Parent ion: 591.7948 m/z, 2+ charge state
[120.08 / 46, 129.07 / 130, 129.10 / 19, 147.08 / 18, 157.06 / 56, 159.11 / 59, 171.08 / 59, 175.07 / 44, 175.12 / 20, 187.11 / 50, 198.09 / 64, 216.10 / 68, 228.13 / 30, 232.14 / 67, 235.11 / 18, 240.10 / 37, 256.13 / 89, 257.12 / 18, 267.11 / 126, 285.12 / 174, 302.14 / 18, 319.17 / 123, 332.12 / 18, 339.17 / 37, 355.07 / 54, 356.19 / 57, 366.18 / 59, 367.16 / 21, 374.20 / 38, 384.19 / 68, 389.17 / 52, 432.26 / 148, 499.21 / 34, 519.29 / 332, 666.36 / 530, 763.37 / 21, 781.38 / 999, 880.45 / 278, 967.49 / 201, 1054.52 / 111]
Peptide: GASSVDFSLSGR
Assignment confidence: confident
Other candidates: none
Chemical formula: C49H79N15O19; Mass error: +6.2 ppm; Explained intensity: 85%; Backbone bonds with an ion: 10 of 11; Source protein: Guanine nucleotide-binding protein subunit beta-5 (GNB5, O14775); Protein positions: 327-338; Observed mass: 1181.575 Da; Order not shown by the fragments: G1-A2
Assignments: 120.08 = immonium F; 129.07 = b2; 147.08 = internal-SS-CO; 157.06 = internal-SS-H2O; 159.11 = internal-SV-CO; 175.07 = internal-SS; 175.12 = y1; 187.11 = internal-SV; 198.09 = b3-H2O; 216.10 = b3; 232.14 = y2; 235.11 = internal-FS; 285.12 = b4-H2O; 302.14 = y3-NH3; 319.17 = y3; 384.19 = b5-H2O; 389.17 = internal-SSVD; 432.26 = y4; 499.21 = b6-H2O; 519.29 = y5; 666.36 = y6; 763.37 = y7-H2O; 781.38 = y7; 880.45 = y8; 967.49 = y9; 1054.52 = y10

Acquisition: Species of origin: Homo sapiens. Which fragmentation method? HCD.